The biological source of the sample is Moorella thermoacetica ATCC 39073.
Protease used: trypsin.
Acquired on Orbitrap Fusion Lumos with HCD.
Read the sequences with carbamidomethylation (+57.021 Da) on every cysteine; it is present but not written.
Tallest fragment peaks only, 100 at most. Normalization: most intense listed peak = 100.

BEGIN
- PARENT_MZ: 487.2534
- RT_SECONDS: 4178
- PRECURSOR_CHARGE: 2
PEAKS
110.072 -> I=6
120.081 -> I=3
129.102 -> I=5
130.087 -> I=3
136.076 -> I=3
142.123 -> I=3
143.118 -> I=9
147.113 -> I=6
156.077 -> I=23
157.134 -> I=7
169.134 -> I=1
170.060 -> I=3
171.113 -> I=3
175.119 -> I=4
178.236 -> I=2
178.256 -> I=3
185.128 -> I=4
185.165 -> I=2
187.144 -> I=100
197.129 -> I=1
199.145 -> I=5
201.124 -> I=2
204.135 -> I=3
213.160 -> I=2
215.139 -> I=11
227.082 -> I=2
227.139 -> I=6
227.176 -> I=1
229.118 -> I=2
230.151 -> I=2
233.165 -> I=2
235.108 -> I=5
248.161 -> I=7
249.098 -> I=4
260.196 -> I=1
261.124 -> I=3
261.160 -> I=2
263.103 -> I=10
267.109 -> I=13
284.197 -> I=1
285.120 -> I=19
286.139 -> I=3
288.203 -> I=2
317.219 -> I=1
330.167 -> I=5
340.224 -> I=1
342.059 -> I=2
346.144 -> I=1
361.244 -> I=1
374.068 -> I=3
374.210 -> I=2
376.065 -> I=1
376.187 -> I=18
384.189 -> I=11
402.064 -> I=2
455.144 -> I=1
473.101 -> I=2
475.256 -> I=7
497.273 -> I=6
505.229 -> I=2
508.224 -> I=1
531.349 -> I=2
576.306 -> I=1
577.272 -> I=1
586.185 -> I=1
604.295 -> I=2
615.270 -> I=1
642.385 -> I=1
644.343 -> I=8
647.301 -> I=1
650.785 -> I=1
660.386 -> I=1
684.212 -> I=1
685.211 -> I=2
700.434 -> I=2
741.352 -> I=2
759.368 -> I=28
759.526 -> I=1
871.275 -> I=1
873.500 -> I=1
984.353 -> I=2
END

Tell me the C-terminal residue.
Histidine, i.e. H.

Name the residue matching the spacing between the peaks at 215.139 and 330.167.
A residue mass of 115.027, that of aspartate (D), matches the observed gap of 115.028.

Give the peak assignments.
H immonium 110.072; F immonium 120.081; y1 156.077; internal-LV-CO 185.165; a2 187.144; b2-H2O 197.129; internal-ID-CO 201.124; internal-LV 213.160; b2 215.139; internal-ID 229.118; internal-FL-CO 233.165; internal-DF-CO 235.108; internal-FL 261.160; internal-DF 263.103; y2-H2O 267.109; y2 285.120; b3 330.167; internal-IDF 376.187; y3 384.189; internal-DFLV 475.256; y4 497.273; y5 644.343; y6-H2O 741.352; y6 759.368

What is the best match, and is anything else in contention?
{"TIDFLVEH": 0.99}

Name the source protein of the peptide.
Trigger factor (tig, Q2RL32), residues 415 to 422 (shared; other genes: 1).

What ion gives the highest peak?
m/z 187.144 is identified as a2, representing the first 2 residues (TI), charge 1+, minus CO.